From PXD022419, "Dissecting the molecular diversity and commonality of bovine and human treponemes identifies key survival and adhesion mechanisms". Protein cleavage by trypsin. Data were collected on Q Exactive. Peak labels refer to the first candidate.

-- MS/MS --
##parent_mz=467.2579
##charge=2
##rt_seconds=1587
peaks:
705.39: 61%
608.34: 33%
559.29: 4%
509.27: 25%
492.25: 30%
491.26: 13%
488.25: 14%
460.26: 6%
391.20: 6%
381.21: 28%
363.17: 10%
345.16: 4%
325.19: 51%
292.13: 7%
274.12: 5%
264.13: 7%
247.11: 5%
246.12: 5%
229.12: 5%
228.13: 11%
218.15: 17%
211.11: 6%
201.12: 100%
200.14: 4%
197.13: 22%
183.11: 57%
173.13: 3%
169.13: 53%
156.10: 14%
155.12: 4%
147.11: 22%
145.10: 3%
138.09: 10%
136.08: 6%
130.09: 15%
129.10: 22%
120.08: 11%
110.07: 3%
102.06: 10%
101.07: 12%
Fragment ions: y1 (147.11); y2 (218.15); y3 (381.21); y4 (509.27); y5 (608.34); y6 (705.39); b2 (229.12); y1-18 (129.10); y1-17 (130.09); y2-18 (200.14); y4-18 (491.26); y4-17 (492.25); b2-18 (211.11); a1 (102.06); a2 (201.12); VP-28 internal (169.13); VP internal (197.13); VQ internal (228.13); QY-28 internal (264.13); QY internal (292.13); PVQ internal (325.19); QYA internal (363.17); VQY internal (391.20); PVQY internal (488.25); PVQYA internal (559.29); imm(Q) (101.07); imm(Y) (136.08)
Plausible peptides:
- EVPVQYAK	firm, 99%
Modifications: none | Chemical formula: C43H68N10O13 | Monoisotopic mass: 932.4967 Da | Mass error: +4.8 ppm | Protein match: Ferritin (HMPREF9195_01445, A0AA87NSR1) | Neutral mass: 932.501 Da